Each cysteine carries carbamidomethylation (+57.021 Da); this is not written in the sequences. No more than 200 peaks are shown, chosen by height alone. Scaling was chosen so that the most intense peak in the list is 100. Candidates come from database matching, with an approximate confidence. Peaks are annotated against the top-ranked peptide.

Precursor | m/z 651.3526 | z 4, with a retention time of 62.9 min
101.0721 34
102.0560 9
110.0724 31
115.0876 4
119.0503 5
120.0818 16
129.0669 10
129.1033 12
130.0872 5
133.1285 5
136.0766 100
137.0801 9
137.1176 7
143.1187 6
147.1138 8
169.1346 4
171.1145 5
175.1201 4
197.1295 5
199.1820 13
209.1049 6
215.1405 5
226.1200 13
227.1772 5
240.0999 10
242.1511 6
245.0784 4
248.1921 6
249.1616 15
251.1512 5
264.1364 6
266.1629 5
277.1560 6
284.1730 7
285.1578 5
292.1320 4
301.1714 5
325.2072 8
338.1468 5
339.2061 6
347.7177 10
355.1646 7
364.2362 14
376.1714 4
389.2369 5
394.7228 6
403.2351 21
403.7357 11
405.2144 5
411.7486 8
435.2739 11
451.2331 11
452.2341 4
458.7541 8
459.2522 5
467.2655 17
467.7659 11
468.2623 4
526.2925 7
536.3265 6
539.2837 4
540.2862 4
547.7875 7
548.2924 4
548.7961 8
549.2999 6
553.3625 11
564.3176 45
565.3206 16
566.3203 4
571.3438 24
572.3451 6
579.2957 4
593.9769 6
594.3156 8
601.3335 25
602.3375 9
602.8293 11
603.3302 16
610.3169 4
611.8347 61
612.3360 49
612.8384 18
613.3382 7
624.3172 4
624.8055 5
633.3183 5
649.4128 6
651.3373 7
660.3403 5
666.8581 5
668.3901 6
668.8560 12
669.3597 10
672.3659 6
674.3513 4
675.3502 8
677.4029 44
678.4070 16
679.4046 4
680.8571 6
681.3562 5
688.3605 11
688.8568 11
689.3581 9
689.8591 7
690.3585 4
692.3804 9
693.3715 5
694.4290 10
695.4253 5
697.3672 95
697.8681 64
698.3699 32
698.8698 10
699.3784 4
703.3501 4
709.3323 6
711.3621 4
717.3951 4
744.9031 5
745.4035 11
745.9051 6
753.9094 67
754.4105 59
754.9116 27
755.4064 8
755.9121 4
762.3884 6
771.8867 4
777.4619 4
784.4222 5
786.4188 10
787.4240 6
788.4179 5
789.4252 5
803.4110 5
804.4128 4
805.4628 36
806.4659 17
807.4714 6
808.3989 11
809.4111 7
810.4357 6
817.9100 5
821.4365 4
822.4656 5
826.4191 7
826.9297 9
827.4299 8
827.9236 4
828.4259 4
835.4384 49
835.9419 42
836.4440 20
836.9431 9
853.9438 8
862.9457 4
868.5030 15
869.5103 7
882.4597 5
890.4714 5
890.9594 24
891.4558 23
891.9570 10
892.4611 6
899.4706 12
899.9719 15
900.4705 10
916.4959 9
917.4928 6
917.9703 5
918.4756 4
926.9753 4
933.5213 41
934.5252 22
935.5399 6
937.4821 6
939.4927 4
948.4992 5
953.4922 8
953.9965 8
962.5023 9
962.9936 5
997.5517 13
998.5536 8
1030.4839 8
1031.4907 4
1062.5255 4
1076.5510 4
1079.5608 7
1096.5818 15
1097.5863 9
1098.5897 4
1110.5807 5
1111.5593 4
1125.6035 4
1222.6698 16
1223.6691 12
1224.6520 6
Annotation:
147.1138 y1
284.1730 y2
553.3625 y4
668.3901 y5
868.5030 y7
997.5517 y8
1125.6035 y9
1222.6698 y10
611.8347 y10++
668.8560 y11++
697.3672 y12++
753.9094 y13++
835.4384 y14++
899.4706 y15++
227.1772 b2
364.2362 b3
435.2739 b4
564.3176 b5
677.4029 b6
339.2061 b6++
805.4628 b7
403.2351 b7++
933.5213 b8
467.2655 b8++
1096.5818 b9
548.7961 b9++
129.1033 y1-H2O
130.0872 y1-NH3
266.1629 y2-H2O
602.8293 y10-H2O++
660.3403 y11-NH3++
688.3605 y12-H2O++
744.9031 y13-H2O++
745.4035 y13-NH3++
826.9297 y14-NH3++
890.4714 y15-H2O++
890.9594 y15-NH3++
394.7228 b7-NH3++
916.4959 b8-NH3
458.7541 b8-NH3++
1079.5608 b9-NH3
199.1820 a2
536.3265 a5
777.4619 a7
143.1187 internal-LG-CO
171.1145 internal-LG
209.1049 internal-HA
226.1200 internal-PQ
242.1511 internal-LQ
249.1616 internal-YL-CO
251.1512 internal-LH
264.1364 internal-QY-CO
277.1560 internal-YL
285.1578 internal-LGN
292.1320 internal-QY
338.1468 internal-HAE
355.1646 internal-PQE
405.2144 internal-QYL
451.2331 internal-LHAE
101.0721 Q immonium
102.0560 E immonium
110.0724 H immonium
136.0766 Y immonium
137.0801 Y immonium isotope
403.7357 b7++ isotope
452.2341 internal-LHAE isotope
459.2522 b8-NH3++ isotope
467.7659 b8++ isotope
549.2999 b9++ isotope
565.3206 b5 isotope
566.3203 b5 2nd isotope
603.3302 y10-H2O++ isotope
612.3360 y10++ isotope
612.8384 y10++ 2nd isotope
613.3382 y10++ 3rd isotope
669.3597 y11++ isotope
678.4070 b6 isotope
679.4046 b6 2nd isotope
688.8568 y12-H2O++ isotope
689.3581 y12-H2O++ 2nd isotope
689.8591 y12-H2O++ 3rd isotope
697.8681 y12++ isotope
698.3699 y12++ 2nd isotope
698.8698 y12++ 3rd isotope
745.9051 y13-NH3++ isotope
754.4105 y13++ isotope
754.9116 y13++ 2nd isotope
755.4064 y13++ 3rd isotope
806.4659 b7 isotope
807.4714 b7 2nd isotope
827.4299 y14-NH3++ isotope
835.9419 y14++ isotope
836.4440 y14++ 2nd isotope
836.9431 y14++ 3rd isotope
869.5103 y7 isotope
891.4558 y15-NH3++ isotope
891.9570 y15-NH3++ 2nd isotope
892.4611 y15-NH3++ 3rd isotope
899.9719 y15++ isotope
900.4705 y15++ 2nd isotope
917.4928 b8-NH3 isotope
934.5252 b8 isotope
998.5536 y8 isotope
1097.5863 b9 isotope
1098.5897 b9 2nd isotope
1223.6691 y10 isotope
Putative peptide: ILHAELQQYLGNPQESLDRLHK
Probability correct: 99%
Modified residues: none
Chemical formula: C115H184N34O35
Theoretical neutral mass: 2601.3663 Da
Precursor mass error: +5.7 ppm
Share of listed intensity explained: 75%
Cleavages seen: 18 of 21
From protein: Trafficking protein particle complex subunit 12 (TRAPPC12, Q8WVT3)
Residues: 482-503
Stretches of unproven order: S16-L17, R19-L20

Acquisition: The origin of the sample is Homo sapiens. Sample conditions: extract: whole proteome; method: triplex SILAC (light/medium/heavy), basic reversed-phase fractionation, Q Exactive; silac mix: light DMSO, medium lenalidomide 1 uM, heavy lenalidomide 10 uM; fraction: 23. The peptides come from proteins digested with trypsin. MS2 fragmentation method: HCD.